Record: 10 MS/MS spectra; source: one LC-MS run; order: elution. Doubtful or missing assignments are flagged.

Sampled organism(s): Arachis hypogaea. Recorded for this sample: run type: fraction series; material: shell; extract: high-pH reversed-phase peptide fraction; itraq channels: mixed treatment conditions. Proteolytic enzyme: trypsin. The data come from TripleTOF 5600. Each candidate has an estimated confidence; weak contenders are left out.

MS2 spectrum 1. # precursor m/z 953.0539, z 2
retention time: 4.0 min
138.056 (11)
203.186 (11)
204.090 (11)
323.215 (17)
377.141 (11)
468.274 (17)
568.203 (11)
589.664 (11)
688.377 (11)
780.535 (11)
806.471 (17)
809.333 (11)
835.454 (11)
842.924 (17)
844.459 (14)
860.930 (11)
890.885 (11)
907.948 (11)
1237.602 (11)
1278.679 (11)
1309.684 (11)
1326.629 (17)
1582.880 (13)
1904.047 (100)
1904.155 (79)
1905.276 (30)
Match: not identified

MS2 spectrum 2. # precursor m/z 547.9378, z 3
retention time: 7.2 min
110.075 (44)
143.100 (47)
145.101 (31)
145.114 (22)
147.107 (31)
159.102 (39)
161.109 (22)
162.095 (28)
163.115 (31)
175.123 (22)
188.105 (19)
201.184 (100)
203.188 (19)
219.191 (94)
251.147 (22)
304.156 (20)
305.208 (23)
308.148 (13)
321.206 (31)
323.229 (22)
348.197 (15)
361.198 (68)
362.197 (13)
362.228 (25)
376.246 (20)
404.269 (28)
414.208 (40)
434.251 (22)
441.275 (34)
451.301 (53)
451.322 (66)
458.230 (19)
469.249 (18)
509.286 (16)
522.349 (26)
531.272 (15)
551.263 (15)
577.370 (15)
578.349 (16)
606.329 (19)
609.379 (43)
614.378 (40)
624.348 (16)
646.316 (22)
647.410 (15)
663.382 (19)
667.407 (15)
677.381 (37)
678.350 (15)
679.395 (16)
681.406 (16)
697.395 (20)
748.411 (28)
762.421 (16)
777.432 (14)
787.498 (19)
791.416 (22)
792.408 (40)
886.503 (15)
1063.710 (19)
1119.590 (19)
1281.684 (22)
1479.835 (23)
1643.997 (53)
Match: not identified

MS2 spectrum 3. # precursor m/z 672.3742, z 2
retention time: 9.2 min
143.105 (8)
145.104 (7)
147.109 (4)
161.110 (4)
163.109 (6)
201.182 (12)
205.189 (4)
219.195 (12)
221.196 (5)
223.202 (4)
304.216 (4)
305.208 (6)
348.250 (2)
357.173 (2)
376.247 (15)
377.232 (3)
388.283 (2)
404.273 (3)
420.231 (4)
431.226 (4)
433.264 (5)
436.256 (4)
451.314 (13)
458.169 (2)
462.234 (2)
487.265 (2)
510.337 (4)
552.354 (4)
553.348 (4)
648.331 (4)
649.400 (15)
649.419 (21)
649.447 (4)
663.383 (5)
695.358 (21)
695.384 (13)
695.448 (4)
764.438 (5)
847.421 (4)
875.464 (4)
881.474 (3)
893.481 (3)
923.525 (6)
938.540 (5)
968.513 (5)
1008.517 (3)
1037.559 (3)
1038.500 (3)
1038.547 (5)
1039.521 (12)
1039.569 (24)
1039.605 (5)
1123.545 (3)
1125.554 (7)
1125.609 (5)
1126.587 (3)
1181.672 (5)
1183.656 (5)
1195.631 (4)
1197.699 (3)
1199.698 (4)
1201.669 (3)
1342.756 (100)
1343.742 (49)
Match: [iTRAQ8plex]-AGFDPTK[iTRAQ8plex] (fair)
Matched peaks:
  305.21 tag ion
  348.25 a1
  376.25 b1
  433.26 b2
  451.31 y1
  552.35 a3
  649.42 y3
  663.38 p-H2O++
  695.36 b4
  764.44 y4
  875.46 b6-H2O
  893.48 b6
  968.51 y6

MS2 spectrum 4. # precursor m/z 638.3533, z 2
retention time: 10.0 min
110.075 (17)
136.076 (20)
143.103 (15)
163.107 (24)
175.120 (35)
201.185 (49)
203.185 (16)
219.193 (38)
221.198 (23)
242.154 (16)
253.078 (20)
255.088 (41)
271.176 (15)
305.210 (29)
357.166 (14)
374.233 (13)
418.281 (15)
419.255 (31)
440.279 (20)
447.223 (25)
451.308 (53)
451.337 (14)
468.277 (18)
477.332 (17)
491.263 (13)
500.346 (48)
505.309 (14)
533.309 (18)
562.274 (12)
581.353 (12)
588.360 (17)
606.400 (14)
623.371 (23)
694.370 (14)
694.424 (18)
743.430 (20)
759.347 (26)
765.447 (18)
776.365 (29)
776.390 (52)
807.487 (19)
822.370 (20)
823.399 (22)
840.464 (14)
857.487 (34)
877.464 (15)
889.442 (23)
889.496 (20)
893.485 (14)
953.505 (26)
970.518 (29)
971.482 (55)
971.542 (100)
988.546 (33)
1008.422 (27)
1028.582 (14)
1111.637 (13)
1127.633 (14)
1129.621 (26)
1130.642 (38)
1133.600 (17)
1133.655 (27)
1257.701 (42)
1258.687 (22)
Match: [iTRAQ8plex]-NNQDLVLR (fair)
Matched peaks:
  175.12 y1
  271.18 y2-NH3
  419.26 b1
  500.35 y4
  505.31 a2
  743.43 y6
  759.35 b4-NH3
  776.39 b4
  840.46 y7-NH3
  857.49 y7
  970.52 b6-H2O
  988.55 b6

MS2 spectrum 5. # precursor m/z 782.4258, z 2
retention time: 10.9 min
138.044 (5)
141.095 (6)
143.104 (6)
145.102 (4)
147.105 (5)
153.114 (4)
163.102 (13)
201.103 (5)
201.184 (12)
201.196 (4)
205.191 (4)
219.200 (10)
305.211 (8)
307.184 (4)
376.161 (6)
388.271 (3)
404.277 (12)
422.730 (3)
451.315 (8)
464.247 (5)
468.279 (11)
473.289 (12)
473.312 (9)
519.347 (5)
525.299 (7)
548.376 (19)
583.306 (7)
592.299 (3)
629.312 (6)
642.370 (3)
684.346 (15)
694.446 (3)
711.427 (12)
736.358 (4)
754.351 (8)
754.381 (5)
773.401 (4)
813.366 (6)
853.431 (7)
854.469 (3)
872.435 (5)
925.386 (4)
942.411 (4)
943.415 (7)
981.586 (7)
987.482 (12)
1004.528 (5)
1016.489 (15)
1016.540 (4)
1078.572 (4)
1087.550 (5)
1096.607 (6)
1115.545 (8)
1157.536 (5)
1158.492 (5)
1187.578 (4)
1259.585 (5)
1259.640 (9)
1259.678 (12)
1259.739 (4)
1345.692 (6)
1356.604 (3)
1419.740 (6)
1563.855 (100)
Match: [iTRAQ8plex]-YDGNVYPK[iTRAQ8plex] (fair)
Matched peaks:
  451.32 y1
  468.28 b1
  548.38 y2
  583.31 b2
  711.43 y3
  736.36 b4-H2O
  754.38 b4
  853.43 b5
  981.59 y6
  1016.49 b6
  1078.57 y7-H2O
  1096.61 y7

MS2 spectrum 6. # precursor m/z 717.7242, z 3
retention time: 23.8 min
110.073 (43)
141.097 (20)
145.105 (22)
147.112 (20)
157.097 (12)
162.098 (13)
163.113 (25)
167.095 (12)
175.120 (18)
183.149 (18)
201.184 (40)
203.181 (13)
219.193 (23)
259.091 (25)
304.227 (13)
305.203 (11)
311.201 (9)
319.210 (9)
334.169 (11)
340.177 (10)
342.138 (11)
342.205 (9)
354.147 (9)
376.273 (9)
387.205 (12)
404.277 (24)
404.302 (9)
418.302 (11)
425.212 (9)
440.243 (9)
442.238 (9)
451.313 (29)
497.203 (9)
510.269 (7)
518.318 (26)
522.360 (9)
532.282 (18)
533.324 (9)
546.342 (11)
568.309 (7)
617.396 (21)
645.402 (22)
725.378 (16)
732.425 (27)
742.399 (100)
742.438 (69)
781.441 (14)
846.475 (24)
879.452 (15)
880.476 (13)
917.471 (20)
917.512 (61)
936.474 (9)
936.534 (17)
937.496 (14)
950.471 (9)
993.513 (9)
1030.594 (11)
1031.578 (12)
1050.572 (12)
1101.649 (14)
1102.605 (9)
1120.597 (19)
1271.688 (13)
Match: unassigned

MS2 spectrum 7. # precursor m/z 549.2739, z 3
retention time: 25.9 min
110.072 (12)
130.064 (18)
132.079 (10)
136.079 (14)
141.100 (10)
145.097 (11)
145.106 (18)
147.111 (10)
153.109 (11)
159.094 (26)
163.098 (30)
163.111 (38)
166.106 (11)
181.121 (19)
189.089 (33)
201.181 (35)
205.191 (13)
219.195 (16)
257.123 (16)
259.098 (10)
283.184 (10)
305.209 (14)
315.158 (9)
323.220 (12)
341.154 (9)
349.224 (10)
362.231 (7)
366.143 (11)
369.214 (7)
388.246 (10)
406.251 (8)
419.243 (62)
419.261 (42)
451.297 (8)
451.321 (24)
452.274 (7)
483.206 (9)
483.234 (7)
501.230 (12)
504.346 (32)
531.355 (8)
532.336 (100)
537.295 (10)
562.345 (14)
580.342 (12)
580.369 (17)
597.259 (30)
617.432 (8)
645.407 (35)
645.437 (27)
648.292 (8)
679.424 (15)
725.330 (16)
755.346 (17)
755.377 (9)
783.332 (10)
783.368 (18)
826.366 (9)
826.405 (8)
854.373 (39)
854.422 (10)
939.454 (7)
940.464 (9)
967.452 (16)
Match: unassigned

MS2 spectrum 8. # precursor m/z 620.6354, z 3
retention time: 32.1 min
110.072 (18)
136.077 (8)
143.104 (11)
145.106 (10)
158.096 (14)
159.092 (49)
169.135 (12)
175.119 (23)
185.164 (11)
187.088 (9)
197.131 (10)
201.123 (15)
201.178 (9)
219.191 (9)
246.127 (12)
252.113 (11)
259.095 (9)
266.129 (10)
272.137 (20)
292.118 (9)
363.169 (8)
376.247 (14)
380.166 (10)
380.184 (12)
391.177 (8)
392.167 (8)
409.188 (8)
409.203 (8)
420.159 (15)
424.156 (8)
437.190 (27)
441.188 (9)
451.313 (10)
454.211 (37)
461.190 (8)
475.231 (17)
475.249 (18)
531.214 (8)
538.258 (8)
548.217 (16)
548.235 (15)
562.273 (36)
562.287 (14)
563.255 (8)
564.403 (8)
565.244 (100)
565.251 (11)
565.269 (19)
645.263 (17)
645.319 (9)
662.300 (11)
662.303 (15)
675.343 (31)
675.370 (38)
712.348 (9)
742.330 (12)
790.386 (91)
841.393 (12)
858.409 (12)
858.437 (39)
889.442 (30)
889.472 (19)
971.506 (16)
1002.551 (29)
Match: no confident match

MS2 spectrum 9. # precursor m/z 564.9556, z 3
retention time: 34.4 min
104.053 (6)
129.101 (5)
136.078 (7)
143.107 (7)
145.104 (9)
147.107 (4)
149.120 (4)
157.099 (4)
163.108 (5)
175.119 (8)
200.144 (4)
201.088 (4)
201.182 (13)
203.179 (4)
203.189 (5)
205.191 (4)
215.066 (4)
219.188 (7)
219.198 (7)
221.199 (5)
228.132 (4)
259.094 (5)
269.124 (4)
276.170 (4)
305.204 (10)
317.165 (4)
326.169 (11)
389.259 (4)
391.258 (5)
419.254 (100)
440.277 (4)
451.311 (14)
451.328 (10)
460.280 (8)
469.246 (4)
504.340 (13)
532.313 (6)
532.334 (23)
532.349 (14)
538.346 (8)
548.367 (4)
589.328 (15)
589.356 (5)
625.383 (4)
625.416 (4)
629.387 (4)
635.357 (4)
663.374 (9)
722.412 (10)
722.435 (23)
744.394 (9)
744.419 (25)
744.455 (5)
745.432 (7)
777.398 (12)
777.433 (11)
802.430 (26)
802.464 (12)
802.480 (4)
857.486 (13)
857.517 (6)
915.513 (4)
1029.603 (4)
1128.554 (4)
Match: not identified

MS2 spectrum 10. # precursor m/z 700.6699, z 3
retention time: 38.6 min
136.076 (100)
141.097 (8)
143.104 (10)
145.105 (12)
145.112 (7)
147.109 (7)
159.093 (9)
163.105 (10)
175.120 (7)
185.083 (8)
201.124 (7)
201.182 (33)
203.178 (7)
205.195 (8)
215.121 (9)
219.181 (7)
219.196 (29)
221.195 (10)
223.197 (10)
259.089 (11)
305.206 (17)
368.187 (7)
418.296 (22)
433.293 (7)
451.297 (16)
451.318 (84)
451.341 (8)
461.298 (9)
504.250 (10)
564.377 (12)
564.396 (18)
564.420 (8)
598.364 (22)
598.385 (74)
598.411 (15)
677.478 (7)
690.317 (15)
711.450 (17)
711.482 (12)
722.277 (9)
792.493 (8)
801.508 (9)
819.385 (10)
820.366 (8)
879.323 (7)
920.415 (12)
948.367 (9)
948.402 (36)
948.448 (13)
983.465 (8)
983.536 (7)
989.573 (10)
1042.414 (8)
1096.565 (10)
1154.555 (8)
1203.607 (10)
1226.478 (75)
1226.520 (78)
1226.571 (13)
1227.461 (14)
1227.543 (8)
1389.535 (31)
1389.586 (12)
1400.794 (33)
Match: [Acetyl]-AAYRGEEEYDYLFK[iTRAQ8plex] (good)
Theoretical neutral mass: 2099.0154 Da; Intensity explained: 39%; Bond coverage: 8 of 13; Order not shown by the fragments: A1-R4, G5-E6
Matched peaks:
  136.08 Imm-Y
  451.32 y1
  504.25 b4
  598.39 y2
  690.32 b6
  711.48 y3
  948.40 b8
  989.57 y5
  1226.48 b10
  1389.54 b11